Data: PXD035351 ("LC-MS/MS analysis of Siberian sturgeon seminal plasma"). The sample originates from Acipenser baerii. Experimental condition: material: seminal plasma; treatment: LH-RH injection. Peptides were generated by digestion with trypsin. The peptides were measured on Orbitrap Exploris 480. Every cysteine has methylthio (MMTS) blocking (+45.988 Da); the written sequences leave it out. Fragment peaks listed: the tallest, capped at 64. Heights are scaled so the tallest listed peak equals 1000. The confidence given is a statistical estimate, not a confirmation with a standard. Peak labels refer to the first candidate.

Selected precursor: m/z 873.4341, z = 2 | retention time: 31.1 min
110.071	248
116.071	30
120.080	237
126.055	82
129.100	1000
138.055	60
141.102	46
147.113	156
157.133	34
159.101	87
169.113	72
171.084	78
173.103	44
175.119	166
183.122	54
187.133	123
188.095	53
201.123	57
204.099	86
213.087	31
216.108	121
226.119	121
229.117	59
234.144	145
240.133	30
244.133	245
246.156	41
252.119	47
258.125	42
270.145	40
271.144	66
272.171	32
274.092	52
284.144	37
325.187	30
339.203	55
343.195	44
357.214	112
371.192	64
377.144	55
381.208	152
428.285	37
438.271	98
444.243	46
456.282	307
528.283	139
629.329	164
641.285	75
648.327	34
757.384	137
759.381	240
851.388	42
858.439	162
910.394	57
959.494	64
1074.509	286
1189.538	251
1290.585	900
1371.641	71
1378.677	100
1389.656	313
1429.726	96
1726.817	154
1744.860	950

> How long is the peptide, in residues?
16 amino acid residues.

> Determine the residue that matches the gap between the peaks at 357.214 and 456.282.
Delta = 99.068; match: valine (V) (residue mass 99.068).

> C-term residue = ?
Residue: lysine (K).

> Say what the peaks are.
| m/z | ion |
|---|---|
| 1290.585 | y12+ |
| 1389.656 | y13+ |
| 456.282 | b4+ |
| 1074.509 | y10+ |
| 1189.538 | y11+ |
| 759.381 | b7+ |
| 120.080 | imm(F) |
| 629.329 | y5+ |
| 858.439 | y8+ |
| 147.113 | y1+ |
| 234.144 | y2+ |
| 528.283 | y4+ |
| 757.384 | y7+ |
| 357.214 | b3+ |
| 438.271 | b4-H2O+ |
| 1371.641 | y13-H2O+ |
| 229.117 | b2+ |
| 201.123 | a2+ |
| 339.203 | b3-H2O+ |
| 444.243 | int. DKVT |
| 343.195 | int. DKV |
| 428.285 | a4+ |

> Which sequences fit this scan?
IDKVTDSETGATFFSK
Confidence: almost certain
Competing matches: none close

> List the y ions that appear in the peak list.
y1, y2, y4, y5, y7, y8, y10, y11, y12 and y13.

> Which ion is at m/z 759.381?
The peak at m/z 759.381 is the ion b7+, which here means the first 7 residues (IDKVTDS), charge 1+.

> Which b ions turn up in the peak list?
b2, b3, b4 and b7.

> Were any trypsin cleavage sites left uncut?
Yes; the enzyme missed 1, after K3.